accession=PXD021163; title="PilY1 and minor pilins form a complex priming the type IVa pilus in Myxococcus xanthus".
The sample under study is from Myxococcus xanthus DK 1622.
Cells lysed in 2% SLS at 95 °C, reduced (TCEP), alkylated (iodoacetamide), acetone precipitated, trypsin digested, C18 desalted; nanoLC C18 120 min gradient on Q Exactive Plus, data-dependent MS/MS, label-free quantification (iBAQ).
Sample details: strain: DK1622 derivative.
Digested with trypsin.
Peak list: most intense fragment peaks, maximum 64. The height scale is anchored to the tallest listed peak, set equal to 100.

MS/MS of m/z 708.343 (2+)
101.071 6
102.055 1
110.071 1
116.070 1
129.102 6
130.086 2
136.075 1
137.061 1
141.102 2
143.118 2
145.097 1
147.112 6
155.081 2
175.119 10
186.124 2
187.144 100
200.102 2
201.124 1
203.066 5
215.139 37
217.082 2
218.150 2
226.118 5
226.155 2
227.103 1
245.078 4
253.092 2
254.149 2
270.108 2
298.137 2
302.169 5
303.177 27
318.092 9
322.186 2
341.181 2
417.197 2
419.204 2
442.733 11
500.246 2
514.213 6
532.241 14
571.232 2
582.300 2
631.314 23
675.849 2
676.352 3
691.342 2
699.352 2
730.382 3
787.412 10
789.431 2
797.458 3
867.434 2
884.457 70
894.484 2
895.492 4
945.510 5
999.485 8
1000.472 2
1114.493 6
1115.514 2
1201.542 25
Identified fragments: 101.071: imm(Q); 155.081: internal-PG; 175.119: y1; 187.144: a2; 201.124: internal-LS; 203.066: internal-SD; 215.139: b2; 254.149: internal-PGV; 270.108: internal-DPG; 302.169: b3; 303.177: y2; 318.092: internal-SDD; 417.197: b4; 442.733: y8^2; 500.246: y9^2; 514.213: b5-H2O; 532.241: y4; 631.314: y5; 730.382: y6; 787.412: y7; 867.434: y8-NH3; 884.457: y8; 999.485: y9; 1201.542: y11
Peptide matches:
* TLSDDPGVVNDQR (firm, 99%)
Molecular formula: C57H94N18O24; Matched intensity: 80%; Residues the ladder does not order: T1-L2, N10-D11